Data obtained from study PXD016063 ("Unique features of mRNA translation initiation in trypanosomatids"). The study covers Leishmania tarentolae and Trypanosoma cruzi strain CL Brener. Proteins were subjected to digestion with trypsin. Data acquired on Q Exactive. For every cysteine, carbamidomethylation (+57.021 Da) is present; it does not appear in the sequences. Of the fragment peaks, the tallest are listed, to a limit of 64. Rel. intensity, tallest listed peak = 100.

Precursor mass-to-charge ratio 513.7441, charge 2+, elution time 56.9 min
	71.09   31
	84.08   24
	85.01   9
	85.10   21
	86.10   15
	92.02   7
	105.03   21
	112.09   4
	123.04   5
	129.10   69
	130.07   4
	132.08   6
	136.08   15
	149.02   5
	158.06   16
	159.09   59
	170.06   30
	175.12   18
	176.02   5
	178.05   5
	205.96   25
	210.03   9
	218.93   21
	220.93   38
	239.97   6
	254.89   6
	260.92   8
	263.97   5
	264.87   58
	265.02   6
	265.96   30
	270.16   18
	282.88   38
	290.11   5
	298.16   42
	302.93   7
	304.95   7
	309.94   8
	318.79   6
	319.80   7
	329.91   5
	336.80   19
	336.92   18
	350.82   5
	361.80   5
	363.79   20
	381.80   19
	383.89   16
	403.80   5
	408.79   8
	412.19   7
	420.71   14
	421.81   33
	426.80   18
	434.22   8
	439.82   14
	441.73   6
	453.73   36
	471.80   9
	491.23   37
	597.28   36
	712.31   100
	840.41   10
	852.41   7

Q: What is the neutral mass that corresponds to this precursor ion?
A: It comes to 1025.474 Da, via (m/z − 1.00728) × 2.

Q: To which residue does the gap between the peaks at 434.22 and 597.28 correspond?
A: Peak-to-peak difference 163.06; matches tyrosine (Y), residue mass 163.06.

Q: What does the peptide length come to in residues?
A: Peptide length = 7 residues.

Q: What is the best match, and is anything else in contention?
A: WKDYMQR (high)

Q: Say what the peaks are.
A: 175.12 is y1 | 434.22 is y3 | 597.28 is y4 | 712.31 is y5 | 840.41 is y6 | 420.71 is y6++ | 298.16 is b2-NH3 | 84.08 is K-NH3 immonium | 112.09 is R-NH3 immonium | 136.08 is Y immonium | 159.09 is W immonium

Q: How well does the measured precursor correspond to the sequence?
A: With a calculated m/z of 513.7449, the error comes to -1.6 ppm.